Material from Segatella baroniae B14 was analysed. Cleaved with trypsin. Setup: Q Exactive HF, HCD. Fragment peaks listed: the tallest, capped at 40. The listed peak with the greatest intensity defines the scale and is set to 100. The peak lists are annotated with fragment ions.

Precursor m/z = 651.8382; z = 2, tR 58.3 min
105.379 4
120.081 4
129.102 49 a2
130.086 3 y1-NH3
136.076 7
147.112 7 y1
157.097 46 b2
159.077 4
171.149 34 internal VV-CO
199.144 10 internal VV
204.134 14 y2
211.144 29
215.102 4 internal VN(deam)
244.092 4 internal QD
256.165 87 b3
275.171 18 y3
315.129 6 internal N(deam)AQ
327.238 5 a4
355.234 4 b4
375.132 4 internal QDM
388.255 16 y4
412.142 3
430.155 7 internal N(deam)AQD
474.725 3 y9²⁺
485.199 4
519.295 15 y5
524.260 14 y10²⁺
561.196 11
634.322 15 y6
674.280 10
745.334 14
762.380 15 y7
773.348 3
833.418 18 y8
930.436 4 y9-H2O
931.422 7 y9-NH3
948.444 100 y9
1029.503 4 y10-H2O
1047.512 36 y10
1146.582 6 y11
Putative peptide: GVVVN(deam)AQDMLAGK, 0.99
PTMs: deamidation on N5 | Molecular formula: C55H95N15O19S | Monoisotopic mass: 1301.6649 Da | Bond coverage: 11 of 12 | Species: Segatella baroniae | Residues the ladder does not order: G1-V2